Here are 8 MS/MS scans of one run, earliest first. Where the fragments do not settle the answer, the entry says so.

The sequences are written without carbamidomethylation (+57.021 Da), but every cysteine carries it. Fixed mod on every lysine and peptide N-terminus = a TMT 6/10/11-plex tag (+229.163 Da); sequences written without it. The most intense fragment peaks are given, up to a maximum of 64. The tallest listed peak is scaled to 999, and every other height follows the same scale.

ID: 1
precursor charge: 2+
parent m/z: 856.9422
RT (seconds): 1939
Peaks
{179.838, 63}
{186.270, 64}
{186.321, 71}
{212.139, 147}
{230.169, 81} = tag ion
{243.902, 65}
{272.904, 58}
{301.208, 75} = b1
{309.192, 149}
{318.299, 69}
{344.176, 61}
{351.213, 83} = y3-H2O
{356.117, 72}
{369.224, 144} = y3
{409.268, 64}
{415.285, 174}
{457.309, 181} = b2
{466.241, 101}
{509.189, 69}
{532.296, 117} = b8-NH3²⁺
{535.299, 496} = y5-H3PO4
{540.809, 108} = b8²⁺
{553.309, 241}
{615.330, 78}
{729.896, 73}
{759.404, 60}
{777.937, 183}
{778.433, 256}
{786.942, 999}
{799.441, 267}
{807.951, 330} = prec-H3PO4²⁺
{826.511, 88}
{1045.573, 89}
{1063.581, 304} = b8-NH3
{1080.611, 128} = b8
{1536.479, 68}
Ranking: {"ARPAPSRDPS[+79.9663]PPR": 0.90}
Theoretical neutral mass: 1711.8722 Da
Mass error: -1.4 ppm
Matched intensity: 36%
Taxon: Homo sapiens
Stretches of unproven order: P3-D8, P9-S10, P11-R13

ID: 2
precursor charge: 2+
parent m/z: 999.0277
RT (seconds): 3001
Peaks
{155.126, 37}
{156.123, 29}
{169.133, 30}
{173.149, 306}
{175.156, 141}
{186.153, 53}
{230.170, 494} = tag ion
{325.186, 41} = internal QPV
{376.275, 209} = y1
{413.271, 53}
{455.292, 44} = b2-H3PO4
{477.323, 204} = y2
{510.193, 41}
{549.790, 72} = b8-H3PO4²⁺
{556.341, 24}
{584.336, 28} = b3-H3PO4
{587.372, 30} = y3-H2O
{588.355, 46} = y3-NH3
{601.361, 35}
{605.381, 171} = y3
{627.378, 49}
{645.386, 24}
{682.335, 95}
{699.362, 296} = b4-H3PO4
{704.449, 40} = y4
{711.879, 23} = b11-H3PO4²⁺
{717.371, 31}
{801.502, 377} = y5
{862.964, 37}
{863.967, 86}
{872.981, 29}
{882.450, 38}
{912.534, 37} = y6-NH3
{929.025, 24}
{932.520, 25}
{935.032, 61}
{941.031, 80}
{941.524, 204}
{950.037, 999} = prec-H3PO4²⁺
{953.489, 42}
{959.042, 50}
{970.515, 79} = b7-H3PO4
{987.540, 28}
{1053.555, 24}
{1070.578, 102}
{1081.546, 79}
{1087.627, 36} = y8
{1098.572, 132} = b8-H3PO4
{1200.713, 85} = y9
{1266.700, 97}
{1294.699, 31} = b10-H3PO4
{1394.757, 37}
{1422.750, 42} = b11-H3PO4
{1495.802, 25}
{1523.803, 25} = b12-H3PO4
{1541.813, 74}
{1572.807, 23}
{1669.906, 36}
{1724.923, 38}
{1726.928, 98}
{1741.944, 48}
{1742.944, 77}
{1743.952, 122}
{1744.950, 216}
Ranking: {"S[+79.9663]REDLSAQPVQTK": 0.99}
Theoretical neutral mass: 1996.0396 Da
Mass error: +0.6 ppm
Matched intensity: 56%
Taxon: Homo sapiens
Stretches of unproven order: S1-D4, S6-Q8

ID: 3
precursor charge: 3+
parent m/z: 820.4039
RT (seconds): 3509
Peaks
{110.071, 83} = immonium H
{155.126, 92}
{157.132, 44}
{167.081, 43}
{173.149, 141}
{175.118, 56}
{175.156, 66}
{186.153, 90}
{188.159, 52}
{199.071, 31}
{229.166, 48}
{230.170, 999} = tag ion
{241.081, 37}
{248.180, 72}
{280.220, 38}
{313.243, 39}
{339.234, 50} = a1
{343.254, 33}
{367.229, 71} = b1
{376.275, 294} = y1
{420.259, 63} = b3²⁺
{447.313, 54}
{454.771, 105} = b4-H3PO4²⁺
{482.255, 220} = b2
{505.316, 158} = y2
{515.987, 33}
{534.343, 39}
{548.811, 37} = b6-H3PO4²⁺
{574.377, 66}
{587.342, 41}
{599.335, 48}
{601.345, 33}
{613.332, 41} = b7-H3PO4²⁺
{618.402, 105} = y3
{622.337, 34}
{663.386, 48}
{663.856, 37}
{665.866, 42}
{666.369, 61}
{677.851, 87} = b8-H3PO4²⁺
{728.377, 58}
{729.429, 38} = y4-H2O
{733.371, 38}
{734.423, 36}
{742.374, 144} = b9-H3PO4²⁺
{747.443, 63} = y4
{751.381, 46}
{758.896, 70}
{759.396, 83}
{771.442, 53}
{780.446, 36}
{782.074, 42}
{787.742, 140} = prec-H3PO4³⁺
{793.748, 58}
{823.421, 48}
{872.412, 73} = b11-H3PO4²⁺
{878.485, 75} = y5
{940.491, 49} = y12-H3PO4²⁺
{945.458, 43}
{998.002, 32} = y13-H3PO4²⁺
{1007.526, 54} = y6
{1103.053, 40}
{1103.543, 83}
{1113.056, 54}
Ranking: {"HDKS[+79.9663]STEEEMEIEK": 0.85, "HDKSST[+79.9663]EEEMEIEK": 0.05, "HDKSS[+79.9663]TEEEMEIEK": 0.05}
These differ only in where the modification sits.
Theoretical neutral mass: 2458.1907 Da
Mass error: -0.3 ppm
Matched intensity: 57%
Taxon: Homo sapiens
Stretches of unproven order: S4-E8

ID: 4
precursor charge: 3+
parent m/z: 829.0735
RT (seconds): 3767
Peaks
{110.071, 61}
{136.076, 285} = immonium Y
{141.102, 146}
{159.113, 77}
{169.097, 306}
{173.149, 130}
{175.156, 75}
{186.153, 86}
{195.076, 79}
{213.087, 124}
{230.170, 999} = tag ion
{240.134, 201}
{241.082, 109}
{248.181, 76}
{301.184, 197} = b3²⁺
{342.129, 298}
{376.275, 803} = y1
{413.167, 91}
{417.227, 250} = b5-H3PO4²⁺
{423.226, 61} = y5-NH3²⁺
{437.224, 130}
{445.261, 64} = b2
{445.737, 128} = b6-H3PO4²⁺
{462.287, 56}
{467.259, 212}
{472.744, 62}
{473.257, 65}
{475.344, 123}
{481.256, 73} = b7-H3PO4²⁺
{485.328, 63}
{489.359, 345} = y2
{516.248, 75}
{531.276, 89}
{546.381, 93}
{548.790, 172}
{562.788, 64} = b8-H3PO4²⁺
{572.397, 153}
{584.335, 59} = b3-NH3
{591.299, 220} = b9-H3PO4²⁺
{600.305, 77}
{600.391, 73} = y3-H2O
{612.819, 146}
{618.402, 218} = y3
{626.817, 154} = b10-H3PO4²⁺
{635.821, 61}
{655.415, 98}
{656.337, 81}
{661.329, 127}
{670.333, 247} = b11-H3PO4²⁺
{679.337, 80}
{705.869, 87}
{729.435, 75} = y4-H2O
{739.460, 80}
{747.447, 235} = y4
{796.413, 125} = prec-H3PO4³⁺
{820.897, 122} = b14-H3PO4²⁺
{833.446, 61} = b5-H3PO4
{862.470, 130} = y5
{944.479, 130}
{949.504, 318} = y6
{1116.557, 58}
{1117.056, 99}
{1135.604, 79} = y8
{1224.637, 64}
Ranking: {"SQRYS[+79.9663]GAYGASVSDEELK": 0.99}
Theoretical neutral mass: 2484.1939 Da
Mass error: +1.9 ppm
Matched intensity: 55%
Taxon: Homo sapiens
Stretches of unproven order: S1-Q2, Y4-A10, S11-V12

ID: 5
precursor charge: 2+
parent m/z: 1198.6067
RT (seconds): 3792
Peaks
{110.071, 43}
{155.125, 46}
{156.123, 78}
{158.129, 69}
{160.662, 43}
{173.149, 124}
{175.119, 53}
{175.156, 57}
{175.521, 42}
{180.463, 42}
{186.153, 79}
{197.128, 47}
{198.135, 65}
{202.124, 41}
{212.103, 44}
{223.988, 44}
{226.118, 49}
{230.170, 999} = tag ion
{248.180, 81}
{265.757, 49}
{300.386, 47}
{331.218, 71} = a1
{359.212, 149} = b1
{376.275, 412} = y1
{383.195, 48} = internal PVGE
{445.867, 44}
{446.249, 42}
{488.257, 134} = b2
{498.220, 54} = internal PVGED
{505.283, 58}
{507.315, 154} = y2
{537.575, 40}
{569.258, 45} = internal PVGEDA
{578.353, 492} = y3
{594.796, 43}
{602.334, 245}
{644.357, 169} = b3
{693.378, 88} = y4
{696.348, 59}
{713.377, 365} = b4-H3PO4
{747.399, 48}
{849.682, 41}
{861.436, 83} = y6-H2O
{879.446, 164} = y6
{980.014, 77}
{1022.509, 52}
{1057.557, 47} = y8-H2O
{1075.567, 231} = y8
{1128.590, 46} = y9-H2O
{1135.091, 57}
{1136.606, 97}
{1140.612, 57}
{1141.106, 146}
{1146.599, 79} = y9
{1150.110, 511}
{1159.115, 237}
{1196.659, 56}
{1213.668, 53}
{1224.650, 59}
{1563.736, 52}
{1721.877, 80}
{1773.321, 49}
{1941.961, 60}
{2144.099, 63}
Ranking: {"EERS[+79.9663]PQTLAPVGEDAMK": 0.80, "EERSPQT[+79.9663]LAPVGEDAMK": 0.10}
These differ only in where the modification sits.
Taxon: Homo sapiens

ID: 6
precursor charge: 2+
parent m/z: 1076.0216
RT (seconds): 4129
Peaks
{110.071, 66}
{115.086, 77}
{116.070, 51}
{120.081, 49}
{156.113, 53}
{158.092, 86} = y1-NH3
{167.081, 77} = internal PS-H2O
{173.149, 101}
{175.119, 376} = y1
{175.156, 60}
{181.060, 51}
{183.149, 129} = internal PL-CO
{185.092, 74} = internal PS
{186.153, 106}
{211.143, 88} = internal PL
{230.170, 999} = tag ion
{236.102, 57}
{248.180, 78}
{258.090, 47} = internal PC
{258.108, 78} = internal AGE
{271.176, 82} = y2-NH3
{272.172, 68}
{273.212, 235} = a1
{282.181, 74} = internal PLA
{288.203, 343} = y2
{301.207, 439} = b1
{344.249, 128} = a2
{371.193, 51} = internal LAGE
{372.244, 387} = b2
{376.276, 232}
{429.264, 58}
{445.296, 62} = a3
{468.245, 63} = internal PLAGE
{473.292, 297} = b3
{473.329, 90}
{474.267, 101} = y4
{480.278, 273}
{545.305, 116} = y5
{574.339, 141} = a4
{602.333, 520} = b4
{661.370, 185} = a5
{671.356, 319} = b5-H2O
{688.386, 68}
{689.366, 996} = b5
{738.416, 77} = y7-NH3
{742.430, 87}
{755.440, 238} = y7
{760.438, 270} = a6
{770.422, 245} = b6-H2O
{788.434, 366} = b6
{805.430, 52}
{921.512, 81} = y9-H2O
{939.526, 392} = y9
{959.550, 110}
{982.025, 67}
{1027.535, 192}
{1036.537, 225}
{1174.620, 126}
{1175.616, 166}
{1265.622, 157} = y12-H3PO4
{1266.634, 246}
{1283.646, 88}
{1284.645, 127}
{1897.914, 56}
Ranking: {"AATESVPCS[+79.9663]PSPLAGEIR": 0.98}
Theoretical neutral mass: 2150.0282 Da
Mass error: +0.2 ppm
Matched intensity: 73%
Taxon: Homo sapiens
Stretches of unproven order: P7-S9, P10-S11, P12-L13, G15-E16

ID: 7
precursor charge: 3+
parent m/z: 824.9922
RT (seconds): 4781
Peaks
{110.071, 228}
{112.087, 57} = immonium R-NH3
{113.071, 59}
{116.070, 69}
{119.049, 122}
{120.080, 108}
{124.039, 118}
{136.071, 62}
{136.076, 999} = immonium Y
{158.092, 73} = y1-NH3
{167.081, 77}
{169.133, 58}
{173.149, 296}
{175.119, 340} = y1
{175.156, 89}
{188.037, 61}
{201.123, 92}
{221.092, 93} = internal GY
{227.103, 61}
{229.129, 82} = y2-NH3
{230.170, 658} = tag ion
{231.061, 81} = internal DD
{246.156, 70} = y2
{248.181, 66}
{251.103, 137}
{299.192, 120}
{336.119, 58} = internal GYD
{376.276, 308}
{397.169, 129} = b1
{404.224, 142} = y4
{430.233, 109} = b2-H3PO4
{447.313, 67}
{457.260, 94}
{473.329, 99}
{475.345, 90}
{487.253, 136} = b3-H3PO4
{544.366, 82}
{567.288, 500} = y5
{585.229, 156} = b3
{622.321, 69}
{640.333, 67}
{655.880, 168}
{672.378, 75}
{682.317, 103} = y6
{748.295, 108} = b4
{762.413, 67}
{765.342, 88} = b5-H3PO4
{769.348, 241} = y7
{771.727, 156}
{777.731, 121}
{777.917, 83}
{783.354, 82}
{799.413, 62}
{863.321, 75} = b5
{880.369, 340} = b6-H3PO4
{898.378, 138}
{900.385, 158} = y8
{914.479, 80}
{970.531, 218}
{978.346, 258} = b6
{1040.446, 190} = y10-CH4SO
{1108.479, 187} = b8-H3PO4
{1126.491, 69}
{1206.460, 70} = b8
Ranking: {"S[+79.9663]MGYDDLDYGM[+15.9949]MSDYGTAR": 0.95}
Theoretical neutral mass: 2471.9524 Da
Mass error: +1.0 ppm
Matched intensity: 58%
Taxon: Homo sapiens
Stretches of unproven order: M2-G3, L7-D8, Y9-M11, G16-T17

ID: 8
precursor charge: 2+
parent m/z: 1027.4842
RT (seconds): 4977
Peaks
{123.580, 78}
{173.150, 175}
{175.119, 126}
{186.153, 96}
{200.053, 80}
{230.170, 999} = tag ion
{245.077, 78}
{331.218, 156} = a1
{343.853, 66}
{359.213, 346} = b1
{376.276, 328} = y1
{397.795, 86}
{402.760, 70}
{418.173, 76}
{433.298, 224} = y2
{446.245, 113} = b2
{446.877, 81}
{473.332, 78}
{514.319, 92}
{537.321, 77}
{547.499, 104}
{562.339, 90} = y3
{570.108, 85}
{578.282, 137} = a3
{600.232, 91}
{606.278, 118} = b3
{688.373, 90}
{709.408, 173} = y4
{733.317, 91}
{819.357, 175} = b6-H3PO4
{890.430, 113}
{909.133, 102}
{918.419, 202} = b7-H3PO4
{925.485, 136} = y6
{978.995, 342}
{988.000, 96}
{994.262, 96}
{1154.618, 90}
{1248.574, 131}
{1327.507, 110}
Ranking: {"ESCGSS[+79.9663]VLTDFEGK": 0.50, "ESCGS[+79.9663]SVLTDFEGK": 0.45}
These differ only in where the modification sits.
Taxon: Homo sapiens

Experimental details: The sample was prepared from Homo sapiens. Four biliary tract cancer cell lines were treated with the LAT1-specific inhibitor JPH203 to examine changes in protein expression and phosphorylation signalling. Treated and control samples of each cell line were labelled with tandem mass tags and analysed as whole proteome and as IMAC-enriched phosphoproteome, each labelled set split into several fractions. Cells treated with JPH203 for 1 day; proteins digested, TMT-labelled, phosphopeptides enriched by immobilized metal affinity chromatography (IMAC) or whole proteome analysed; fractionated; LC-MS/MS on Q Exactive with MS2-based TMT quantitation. The protein sample was treated with trypsin for digestion. Recorded on Q Exactive.